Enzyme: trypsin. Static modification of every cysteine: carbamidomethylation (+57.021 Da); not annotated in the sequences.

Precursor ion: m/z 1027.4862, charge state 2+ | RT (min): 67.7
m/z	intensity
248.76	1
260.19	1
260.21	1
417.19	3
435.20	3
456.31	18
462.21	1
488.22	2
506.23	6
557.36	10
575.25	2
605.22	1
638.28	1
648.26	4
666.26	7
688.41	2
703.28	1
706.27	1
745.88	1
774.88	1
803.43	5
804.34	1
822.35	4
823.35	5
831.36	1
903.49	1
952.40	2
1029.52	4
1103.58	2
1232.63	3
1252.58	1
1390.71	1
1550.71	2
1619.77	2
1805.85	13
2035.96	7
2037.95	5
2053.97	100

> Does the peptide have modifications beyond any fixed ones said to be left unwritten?
Negative.

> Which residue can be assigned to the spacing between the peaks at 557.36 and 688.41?
Observed 131.05, residue mass 131.04, matched to methionine (M).

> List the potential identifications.
FTWACGVESNVDMTPVIK
Match confidence: very strong, 99%
Alternatives: n/a

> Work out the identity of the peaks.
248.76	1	?
260.19	1	y2
260.21	1	?
417.19	3	b3-H2O
435.20	3	b3
456.31	18	y4
462.21	1	?
488.22	2	b4-H2O
506.23	6	b4
557.36	10	y5
575.25	2	?
605.22	1	?
638.28	1	a5
648.26	4	b5-H2O
666.26	7	b5
688.41	2	y6
703.28	1	?
706.27	1	?
745.88	1	?
774.88	1	y14++
803.43	5	y7
804.34	1	b7-H2O
822.35	4	b7
823.35	5	?
831.36	1	?
903.49	1	?
952.40	2	?
1029.52	4	?
1103.58	2	y10
1232.63	3	y11
1252.58	1	?
1390.71	1	?
1550.71	2	?
1619.77	2	y15
1805.85	13	y16
2035.96	7	?
2037.95	5	?
2053.97	100	prec

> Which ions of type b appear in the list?
b3, b4, b5 and b7.

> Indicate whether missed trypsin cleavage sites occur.
Zero missed sites.

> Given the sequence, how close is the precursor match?
theoretical_mz=1027.4897; error=-3.4 ppm.

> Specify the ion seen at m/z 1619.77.
Identity of m/z 1619.77: y15 - the last 15 residues (ACGVESNVDMTPVIK), charge 1+.